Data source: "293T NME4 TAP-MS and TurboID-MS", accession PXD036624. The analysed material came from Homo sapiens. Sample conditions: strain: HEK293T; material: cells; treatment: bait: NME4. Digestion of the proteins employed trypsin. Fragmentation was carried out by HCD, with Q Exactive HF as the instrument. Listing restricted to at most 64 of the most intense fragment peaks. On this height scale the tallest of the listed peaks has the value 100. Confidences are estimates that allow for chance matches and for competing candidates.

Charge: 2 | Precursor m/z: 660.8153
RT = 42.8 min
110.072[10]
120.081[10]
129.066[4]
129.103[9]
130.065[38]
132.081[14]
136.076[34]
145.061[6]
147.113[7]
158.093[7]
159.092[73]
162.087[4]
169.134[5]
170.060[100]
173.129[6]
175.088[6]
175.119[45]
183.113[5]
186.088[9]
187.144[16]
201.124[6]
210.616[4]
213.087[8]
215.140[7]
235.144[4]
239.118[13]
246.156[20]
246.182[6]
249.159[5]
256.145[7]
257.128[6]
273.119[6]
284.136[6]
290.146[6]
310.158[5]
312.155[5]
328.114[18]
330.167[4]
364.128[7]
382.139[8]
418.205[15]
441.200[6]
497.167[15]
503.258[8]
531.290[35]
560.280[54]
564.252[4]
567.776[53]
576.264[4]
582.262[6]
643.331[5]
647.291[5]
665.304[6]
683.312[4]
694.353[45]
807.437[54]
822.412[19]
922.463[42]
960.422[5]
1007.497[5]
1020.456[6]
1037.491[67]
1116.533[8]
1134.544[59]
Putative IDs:
#1 WPN(+0.98)DLYLQDR	99%
Formula: C60H85N15O19; Monoisotopic mass: 1319.6146 Da; Precursor mass error: +1.1 ppm; Intensity explained: 57%; Bond coverage: 9 of 9; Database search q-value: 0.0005; Observed mass: 1319.616 Da
Marked peaks:
136.08: immonium Y
158.09: y1-NH3
159.09: immonium W
175.12: y1
213.09: int. PN(+0.98)
256.15: a2
273.12: y2-NH3
284.14: b2
290.15: y2
328.11: int. PN(+0.98)D
382.14: b3-NH3
418.21: y3
441.20: int. PN(+0.98)DL
497.17: b4-NH3
531.29: y4
567.78: y9^2+
694.35: y5
807.44: y6
922.46: y7
1020.46: y8-NH3
1037.49: y8
1116.53: y9-H2O
1134.54: y9